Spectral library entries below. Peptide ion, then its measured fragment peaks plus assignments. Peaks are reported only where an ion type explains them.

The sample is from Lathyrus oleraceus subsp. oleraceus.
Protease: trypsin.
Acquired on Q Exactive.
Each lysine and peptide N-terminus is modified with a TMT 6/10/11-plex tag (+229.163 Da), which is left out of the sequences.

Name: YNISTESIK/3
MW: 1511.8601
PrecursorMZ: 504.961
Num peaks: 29
171.076 45 internal ST-H2O
189.087 13 internal ST
203.103 36 internal TE-CO
213.087 12 internal TE-H2O
230.170 298 intact tag
231.097 28 internal TE
359.249 16 y_1-NH3
365.238 95 a_1
376.275 718 y_1
393.233 270 b_1
479.281 158 a_2
489.360 188 y_2
507.276 999 b_2
558.380 15 y_3-H2O
576.392 306 y_3
592.365 250 a_3
620.360 224 b_3
679.398 32 a_4
687.423 41 y_4-H2O
689.382 161 b_4-H2O
705.434 63 y_4
707.392 113 b_4
780.445 26 a_5
790.429 94 b_5-H2O
806.481 50 y_5
808.438 31 b_5
909.487 10 a_6
937.484 24 b_6
1006.503 31 b_7-H2O
Probability: 0.99

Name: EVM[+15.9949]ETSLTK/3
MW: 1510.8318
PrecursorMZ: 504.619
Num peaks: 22
230.170 443 intact tag
331.218 136 a_1
359.212 543 b_1
376.275 607 y_1
430.286 289 a_2
458.281 999 b_2
459.313 54 y_2-H2O
477.323 962 y_2
541.318 367 b_3-CH4SO
572.396 48 y_3-H2O
590.407 191 y_3
605.316 414 b_3
659.427 66 y_4-H2O
670.361 466 b_4-CH4SO
677.439 264 y_4
706.364 77 a_4
734.359 150 b_4
771.408 110 b_5-CH4SO
778.487 35 y_5
835.404 39 b_5
858.440 31 b_6-CH4SO
904.429 50 b_6-H2O
Probability: 0.99

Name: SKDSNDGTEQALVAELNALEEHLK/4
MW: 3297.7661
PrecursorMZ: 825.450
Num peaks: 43
110.072 85 H immonium
171.113 26 internal VA
185.128 17 internal AL
201.087 35 internal AE
228.134 26 internal LN
230.170 123 intact tag
251.150 17 internal HL
284.197 18 internal ALV
299.172 28 internal LNA
300.156 25 internal VAE
376.276 242 y_1
396.151 19 internal EEH
489.360 238 y_2
626.417 206 y_3
737.452 54 y_4-H2O
755.461 102 y_4
789.486 181 b_3
866.494 48 y_5-H2O
884.504 99 y_5
990.562 50 b_5
997.587 72 y_6
1068.624 47 y_7
1105.594 407 b_6
1162.609 97 b_7
1182.668 36 y_8
1235.660 55 a_8
1245.647 129 b_8-H2O
1263.663 170 b_8
1364.707 58 a_9
1374.690 127 b_9-H2O
1392.696 356 b_9
1492.763 114 a_10
1502.751 112 b_10-H2O
1520.766 654 b_10
1563.798 48 a_11
1573.776 96 b_11-H2O
1591.797 999 b_11
1676.887 37 a_12
1686.859 41 b_12-H2O
1704.880 392 b_12
1803.947 117 b_13
1874.988 59 b_14
2004.031 49 b_15
Probability: 0.99

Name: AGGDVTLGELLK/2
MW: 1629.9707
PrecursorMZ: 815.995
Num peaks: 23
230.170 999 intact tag
273.212 126 a_1
300.155 45 internal LGE
301.207 145 b_1
358.229 58 b_2
376.276 355 y_1
415.249 53 b_3
489.360 199 y_2
530.277 637 b_4
602.444 128 y_3
629.345 176 b_5
702.397 58 a_6
712.384 74 b_6-H2O
730.394 225 b_6
788.508 172 y_5
843.477 102 b_7
900.501 124 b_8
901.588 82 y_6
1001.544 68 a_9
1002.641 59 y_7
1029.542 303 b_9
1142.627 103 b_10
1630.980 408 prec
Probability: 0.99

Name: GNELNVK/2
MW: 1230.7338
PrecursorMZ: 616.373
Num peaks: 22
230.170 860 intact tag
259.197 34 a_1
287.191 96 b_1
359.250 31 y_1-NH3
373.239 64 a_2
376.275 309 y_1
401.234 110 b_2
475.344 126 y_2
502.282 170 a_3
530.277 384 b_3
572.361 32 y_3-NH3
589.386 173 y_3
607.862 58 prec-NH3 2+
643.360 168 b_4
702.470 103 y_4
729.408 59 a_5
757.404 413 b_5
828.479 77 a_6
831.516 26 y_5
856.476 100 b_6
945.556 32 y_6
1231.747 999 prec
Probability: 0.99